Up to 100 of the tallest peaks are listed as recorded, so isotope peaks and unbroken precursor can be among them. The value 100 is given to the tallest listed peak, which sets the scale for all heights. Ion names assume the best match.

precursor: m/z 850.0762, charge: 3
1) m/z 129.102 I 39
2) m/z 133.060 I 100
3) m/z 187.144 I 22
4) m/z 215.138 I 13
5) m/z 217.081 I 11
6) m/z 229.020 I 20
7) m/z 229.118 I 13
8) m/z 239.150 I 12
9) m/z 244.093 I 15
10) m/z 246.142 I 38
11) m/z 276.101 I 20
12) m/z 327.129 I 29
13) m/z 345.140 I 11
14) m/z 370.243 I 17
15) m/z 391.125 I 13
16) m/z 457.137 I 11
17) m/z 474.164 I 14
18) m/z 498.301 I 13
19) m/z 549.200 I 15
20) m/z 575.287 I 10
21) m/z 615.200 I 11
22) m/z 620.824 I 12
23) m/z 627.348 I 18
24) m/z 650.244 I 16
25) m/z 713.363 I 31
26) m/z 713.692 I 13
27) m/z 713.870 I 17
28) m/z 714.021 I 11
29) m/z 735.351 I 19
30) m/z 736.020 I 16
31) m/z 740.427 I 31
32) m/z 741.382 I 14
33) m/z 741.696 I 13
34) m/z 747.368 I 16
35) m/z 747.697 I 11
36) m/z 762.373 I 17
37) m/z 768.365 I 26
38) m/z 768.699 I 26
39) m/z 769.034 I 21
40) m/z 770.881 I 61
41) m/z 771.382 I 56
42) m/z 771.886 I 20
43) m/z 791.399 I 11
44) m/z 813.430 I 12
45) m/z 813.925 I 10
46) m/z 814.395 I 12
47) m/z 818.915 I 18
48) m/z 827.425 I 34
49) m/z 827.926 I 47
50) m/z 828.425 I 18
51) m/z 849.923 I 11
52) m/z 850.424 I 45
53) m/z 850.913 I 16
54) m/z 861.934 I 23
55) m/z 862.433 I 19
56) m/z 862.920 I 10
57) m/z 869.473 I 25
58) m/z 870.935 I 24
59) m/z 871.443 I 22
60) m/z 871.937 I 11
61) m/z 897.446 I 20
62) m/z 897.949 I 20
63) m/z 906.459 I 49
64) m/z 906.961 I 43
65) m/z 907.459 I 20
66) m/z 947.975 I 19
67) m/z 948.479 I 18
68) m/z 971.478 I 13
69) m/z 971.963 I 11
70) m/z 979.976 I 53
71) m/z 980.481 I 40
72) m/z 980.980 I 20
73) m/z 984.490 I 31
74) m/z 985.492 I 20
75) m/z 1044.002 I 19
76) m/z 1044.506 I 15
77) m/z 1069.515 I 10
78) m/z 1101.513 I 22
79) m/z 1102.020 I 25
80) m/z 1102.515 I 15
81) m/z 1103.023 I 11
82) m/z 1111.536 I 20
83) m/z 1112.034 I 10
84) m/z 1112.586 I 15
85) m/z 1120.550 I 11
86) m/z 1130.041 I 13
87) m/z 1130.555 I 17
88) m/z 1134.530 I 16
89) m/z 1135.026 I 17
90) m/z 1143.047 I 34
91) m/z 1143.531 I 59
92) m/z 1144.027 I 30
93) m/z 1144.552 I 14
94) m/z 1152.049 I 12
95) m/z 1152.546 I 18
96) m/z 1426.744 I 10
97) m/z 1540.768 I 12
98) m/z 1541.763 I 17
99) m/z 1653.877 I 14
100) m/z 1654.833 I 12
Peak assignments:
y1 +N: 133.060
y2 +I: 246.142
b3 +KQL: 370.243
b4 +Q: 498.301
b5 +E: 627.348
b6 +L: 740.427
b7 +E: 869.473
b8 +D: 984.490
b9 +K: 1112.586
b10²⁺ +Q: 620.824
b12²⁺ +NA: 713.363
b13 +D: 1540.768
b13²⁺: 770.881
b14²⁺ +I: 827.425
b15²⁺ +S: 870.935
b16²⁺ +A: 906.459
b17²⁺ +M[Oxidation]: 979.976
b18²⁺ +Q: 1044.002
b19²⁺ +D: 1101.513
b20²⁺ +T: 1152.049
y2-NH3: 229.118
b2-H2O: 239.150
b13-NH3²⁺: 762.373
b14-NH3²⁺: 818.915
b15-H2O²⁺: 861.934
b16-H2O²⁺: 897.446
b17-NH3²⁺: 971.478
b20-H2O²⁺: 1143.047
b20-NH3²⁺: 1143.531
int(TI-CO): 187.144
int(TI): 215.138
int(DT): 217.081
int(QD): 244.093
int(M[Oxidation]Q): 276.101
int(QDT-H2O): 327.129
int(QDT): 345.140
int(M[Oxidation]QD): 391.125
b12²⁺ iso1: 713.870
b13²⁺ iso1: 771.382
b13²⁺ iso2: 771.886
b14²⁺ iso1: 827.926
b14²⁺ iso2: 828.425
b15-H2O²⁺ iso1: 862.433
b15²⁺ iso1: 871.443
b15²⁺ iso2: 871.937
b16-H2O²⁺ iso1: 897.949
b16²⁺ iso1: 906.961
b16²⁺ iso2: 907.459
b17²⁺ iso1: 980.481
b17²⁺ iso2: 980.980
b8 iso1: 985.492
b18²⁺ iso1: 1044.506
b19²⁺ iso1: 1102.020
b19²⁺ iso2: 1102.515
b19²⁺ iso3: 1103.023
b20-NH3²⁺ iso1: 1144.027
b20²⁺ iso1: 1152.546
b13 iso1: 1541.763
ID: KQLQELEDKQNADISAM[Oxidation]QDTIN
Assignment confidence: secure
Close rivals: nothing close
Mass error: -2.2 ppm
Matched intensity: 69%
Bond coverage: 18 of 21
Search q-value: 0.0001
Protein's organism: Homo sapiens
Order not shown by the fragments: K1-L3, N11-A12

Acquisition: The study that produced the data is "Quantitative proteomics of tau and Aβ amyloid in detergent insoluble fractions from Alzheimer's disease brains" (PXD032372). The sample material stems from Homo sapiens. The sample: material: frontal cortex; clinical group: Alzheimer's disease. The protease used was Lys-N. Spectra were acquired by HCD fragmentation; the instrument was Orbitrap Eclipse.